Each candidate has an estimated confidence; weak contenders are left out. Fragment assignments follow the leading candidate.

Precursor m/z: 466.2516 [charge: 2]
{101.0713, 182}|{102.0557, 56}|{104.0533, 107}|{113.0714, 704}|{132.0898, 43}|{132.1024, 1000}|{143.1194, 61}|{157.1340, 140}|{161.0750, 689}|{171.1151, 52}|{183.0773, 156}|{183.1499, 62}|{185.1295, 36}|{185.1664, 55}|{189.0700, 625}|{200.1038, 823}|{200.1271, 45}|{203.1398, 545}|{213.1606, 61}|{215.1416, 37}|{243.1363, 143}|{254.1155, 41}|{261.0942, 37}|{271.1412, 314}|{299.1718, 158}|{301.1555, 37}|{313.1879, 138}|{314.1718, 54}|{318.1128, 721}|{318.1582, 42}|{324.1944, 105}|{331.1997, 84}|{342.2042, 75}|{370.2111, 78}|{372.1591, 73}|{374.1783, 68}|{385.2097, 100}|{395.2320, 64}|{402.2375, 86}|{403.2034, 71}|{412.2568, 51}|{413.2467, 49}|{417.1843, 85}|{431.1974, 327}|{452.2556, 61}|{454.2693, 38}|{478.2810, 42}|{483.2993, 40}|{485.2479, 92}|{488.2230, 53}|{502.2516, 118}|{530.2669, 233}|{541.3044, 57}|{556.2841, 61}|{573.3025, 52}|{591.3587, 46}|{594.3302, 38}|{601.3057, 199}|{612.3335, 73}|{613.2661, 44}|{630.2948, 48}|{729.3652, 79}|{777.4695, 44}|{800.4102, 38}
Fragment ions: 132.1024 (y1), 200.1038 (internal AQ), 318.1128 (b3), 161.0750 (a2), 189.0700 (b2), 203.1398 (y2), 431.1974 (b4), 271.1412 (internal AQA), 530.2669 (b5), 601.3057 (b6), 101.0713 (Q immonium), 299.1718 (internal VAQ), 243.1363 (internal EL), 313.1879 (y3-H2O), 104.0533 (M immonium), 324.1944 (internal ELV-H2O), 385.2097 (y4-NH3), 402.2375 (y4), 331.1997 (y3), 729.3652 (b7), 370.2111 (internal VAQA), 342.2042 (internal ELV), 403.2034 (a4), 374.1783 (internal MEL), 213.1606 (internal LV), 143.1194 (internal VA-CO), 102.0557 (E immonium), 185.1664 (internal LV-CO), 314.1718 (y3-NH3), 171.1151 (internal VA), 412.2568 (internal LVAQ), 215.1416 (internal EL-CO), 185.1295 (y2-H2O)
Best hit: GMELVAQAI
How sure: secure, 99%
Mods: none | Calculated monoisotopic mass: 930.4845 Da | Mass error: +4.5 ppm | Intensity explained: 75% | Bond coverage: 7 of 8

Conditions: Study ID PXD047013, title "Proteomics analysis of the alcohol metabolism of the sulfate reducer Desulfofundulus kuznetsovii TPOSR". Sample species: Desulfofundulus sp. TPOSR. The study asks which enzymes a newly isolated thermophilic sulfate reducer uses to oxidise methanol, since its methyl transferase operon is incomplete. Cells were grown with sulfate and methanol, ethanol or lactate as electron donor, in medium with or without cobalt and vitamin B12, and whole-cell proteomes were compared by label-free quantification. The proteins had been digested by trypsin. How were the spectra acquired? On Orbitrap Exploris 480, using HCD.